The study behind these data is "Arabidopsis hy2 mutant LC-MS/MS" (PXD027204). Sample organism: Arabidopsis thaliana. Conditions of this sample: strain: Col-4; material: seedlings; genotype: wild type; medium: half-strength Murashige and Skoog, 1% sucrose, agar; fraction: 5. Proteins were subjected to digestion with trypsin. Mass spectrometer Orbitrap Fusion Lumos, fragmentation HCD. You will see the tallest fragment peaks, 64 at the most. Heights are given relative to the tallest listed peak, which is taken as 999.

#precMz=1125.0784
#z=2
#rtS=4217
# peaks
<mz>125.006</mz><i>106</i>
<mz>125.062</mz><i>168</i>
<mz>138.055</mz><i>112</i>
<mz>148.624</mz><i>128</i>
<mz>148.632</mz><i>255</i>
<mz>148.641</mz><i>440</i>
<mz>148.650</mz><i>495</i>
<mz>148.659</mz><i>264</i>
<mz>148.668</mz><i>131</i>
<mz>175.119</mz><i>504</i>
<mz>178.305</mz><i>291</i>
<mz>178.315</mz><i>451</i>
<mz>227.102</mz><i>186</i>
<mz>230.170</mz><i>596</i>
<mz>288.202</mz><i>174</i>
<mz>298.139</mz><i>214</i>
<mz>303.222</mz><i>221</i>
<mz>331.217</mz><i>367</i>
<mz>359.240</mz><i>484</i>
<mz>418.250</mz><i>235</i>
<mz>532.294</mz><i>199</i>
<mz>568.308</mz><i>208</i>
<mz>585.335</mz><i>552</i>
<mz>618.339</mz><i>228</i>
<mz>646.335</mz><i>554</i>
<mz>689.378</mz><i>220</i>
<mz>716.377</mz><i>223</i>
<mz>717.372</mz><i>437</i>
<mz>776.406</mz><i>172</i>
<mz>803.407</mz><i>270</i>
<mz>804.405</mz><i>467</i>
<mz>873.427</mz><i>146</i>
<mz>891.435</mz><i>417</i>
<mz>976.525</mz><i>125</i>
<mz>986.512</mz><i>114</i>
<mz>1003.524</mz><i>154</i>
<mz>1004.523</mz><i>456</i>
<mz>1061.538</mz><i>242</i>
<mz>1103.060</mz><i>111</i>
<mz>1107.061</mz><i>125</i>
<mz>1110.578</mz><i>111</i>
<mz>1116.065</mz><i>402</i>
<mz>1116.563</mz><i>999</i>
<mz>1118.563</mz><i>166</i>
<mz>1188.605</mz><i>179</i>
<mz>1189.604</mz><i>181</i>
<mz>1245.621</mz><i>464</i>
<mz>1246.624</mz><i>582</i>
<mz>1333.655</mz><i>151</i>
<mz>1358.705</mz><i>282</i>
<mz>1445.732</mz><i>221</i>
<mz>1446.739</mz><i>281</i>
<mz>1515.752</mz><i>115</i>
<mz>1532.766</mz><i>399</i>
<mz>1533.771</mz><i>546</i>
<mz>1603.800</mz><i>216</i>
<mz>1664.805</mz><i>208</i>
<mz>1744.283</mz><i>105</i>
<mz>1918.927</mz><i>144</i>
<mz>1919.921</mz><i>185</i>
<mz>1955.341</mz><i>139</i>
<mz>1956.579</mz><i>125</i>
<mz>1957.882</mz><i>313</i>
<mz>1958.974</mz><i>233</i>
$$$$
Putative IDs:
* [+229.1629]-TSNNASSLGGQSISMPEALR | 99%
Monoisotopic mass: 2248.1320 Da
Mass error: +4.5 ppm
Intensity explained: 77%
Cleavages seen: 18 of 19
Peak labels: 175.119 y1, 227.102 internal PE, 230.170 intact tag, 288.202 y2, 298.139 internal PEA, 303.222 a1, 331.217 b1, 359.240 y3, 418.250 b2, 532.294 b3, 568.308 y5-NH3, 585.335 y5, 618.339 a4, 646.335 b4, 689.378 a5, 716.377 y6, 717.372 b5, 776.406 a6, 803.407 y7, 804.405 b6, 873.427 b7-H2O, 891.435 b7, 976.525 a8, 986.512 b8-H2O, 1003.524 y9, 1004.523 b8, 1061.538 b9, 1116.065 prec-H2O 2+, 1116.563 prec-NH3 2+, 1118.563 b10, 1188.605 y11, 1189.604 y11 isotope, 1245.621 y12, 1246.624 b11, 1333.655 b12, 1358.705 y13, 1445.732 y14, 1446.739 b13, 1515.752 b14-H2O, 1532.766 y15, 1533.771 b14, 1603.800 y16, 1664.805 b15, 1918.927 y19, 1919.921 y19 isotope